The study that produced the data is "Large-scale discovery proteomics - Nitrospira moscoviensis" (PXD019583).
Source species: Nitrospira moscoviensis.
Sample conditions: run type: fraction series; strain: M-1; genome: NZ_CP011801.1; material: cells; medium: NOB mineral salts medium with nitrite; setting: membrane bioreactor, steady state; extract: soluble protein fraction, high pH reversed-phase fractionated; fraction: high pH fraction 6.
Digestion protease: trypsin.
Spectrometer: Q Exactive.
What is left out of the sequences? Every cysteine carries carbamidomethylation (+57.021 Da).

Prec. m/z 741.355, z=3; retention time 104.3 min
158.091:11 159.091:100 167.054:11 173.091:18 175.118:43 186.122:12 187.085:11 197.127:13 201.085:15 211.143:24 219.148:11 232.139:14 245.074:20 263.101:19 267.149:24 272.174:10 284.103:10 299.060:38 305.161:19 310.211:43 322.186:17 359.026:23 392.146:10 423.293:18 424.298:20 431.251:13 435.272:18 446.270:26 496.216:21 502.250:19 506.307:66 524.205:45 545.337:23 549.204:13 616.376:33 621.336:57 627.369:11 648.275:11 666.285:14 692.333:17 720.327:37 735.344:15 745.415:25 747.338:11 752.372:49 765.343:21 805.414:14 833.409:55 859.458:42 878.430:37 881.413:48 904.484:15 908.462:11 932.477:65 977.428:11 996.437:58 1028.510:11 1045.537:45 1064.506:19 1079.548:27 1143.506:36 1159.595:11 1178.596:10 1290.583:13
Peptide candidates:
- AEEGHPVIVFFDEMDALFR 0.99
Modified residues: none
Chemical formula: C102H148N24O30S
Observed mass: 2221.043 Da
Order taken from the database: A1-E2, E3-H5, P6-V7
Fragment assignments: 158.091: y1-NH3, 173.091: a2, 175.118: y1, 197.127: internal-PV, 201.085: b2, 245.074: internal-DE, 263.101: internal-FD, 305.161: y2-NH3, 310.211: internal-PVI, 322.186: y2, 392.146: internal-FDE, 435.272: y3, 496.216: a5, 506.307: y4, 524.205: b5, 621.336: y5, 692.333: a7, 720.327: b7, 735.344: precursor-H2O³⁺, 752.372: y6, 805.414: a8, 833.409: b8, 881.413: y7, 904.484: a9, 932.477: b9, 996.437: y8, 1079.548: b10, 1143.506: y9, 1290.583: y10